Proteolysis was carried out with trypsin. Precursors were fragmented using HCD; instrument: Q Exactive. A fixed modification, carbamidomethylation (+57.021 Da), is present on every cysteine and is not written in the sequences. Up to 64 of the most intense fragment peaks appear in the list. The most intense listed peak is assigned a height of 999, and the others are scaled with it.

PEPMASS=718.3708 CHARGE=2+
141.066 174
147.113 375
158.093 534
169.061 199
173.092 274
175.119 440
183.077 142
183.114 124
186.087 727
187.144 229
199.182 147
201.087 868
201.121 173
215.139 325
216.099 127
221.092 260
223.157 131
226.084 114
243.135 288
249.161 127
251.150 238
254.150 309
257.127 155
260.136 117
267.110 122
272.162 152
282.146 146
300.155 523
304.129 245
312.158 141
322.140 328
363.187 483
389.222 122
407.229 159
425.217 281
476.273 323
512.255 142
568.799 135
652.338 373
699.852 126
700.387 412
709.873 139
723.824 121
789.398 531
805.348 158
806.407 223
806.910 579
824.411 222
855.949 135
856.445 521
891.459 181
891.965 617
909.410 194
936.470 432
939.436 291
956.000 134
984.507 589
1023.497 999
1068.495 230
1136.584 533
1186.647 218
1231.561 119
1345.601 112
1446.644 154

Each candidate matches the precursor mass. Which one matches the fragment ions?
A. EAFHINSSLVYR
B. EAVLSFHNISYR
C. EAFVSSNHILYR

Option B: EAVLSFHNISYR.

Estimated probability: 0.99
Explained peaks: 158.09 is y1-NH3, 173.09 is a2, 175.12 is y1, 183.08 is b2-H2O, 201.09 is b2, 272.16 is a3, 282.15 is b3-H2O, 300.16 is b3, 425.22 is y3, 512.26 is y8++, 568.80 is y9++, 652.34 is y5, 789.40 is y6, 936.47 is y7, 1023.50 is y8, 1136.58 is y9